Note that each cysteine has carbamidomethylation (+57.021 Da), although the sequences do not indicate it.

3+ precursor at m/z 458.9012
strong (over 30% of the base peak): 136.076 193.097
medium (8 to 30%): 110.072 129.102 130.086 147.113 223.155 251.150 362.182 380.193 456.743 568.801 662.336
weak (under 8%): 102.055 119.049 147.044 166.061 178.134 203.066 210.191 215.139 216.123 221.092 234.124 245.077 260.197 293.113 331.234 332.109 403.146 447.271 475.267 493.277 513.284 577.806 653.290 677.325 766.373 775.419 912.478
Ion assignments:
147.113 → y1
260.197 → y2
331.234 → y3
662.336 → y6
775.419 → y7
912.478 → y8
456.743 → y8²⁺
513.284 → y9²⁺
577.806 → y10²⁺
221.092 → b2
129.102 → y1-H2O
130.086 → y1-NH3
568.801 → y10-H2O²⁺
193.097 → a2
203.066 → internal-SD
223.155 → internal-IH-CO
245.077 → internal-DE
251.150 → internal-IH
293.113 → internal-YE
332.109 → internal-SDE
362.182 → internal-EIH-H2O
380.193 → internal-EIH
403.146 → internal-SDEA
493.277 → internal-EIHI
102.055 → imm. E
110.072 → imm. H
136.076 → imm. Y
Likeliest peptide: GYEIHISDEALK (confidence 0.99)
Modifications: none; Monoisotopic mass: 1373.6827 Da; Precursor mass error: -0.7 ppm; Share of listed intensity explained: 90%; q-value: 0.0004; Residues the ladder does not order: G1-Y2, S7-E9

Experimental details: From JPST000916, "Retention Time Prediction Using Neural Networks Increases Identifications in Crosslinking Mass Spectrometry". The material is from Escherichia coli. The study develops a neural network (xiRT) to predict chromatographic retention times of crosslinked peptides and uses them to rescore crosslink identifications. Data come from a DSS-crosslinked E. coli lysate separated by SEC, SCX, hSAX and reversed-phase chromatography, and from a crosslinked Fanconi anaemia monoubiquitin ligase complex separated by SCX and reversed phase. Recorded for this sample: strain: K-12 BW25113; material: cell lysate (soluble high molecular weight proteome); treatment: crosslinked with disuccinimidyl suberate; extract: SEC fractions pooled, SCX and hSAX fractionation; fraction: SCX 18, hSAX 10. The sample was digested using trypsin. Spectrometer: Q Exactive.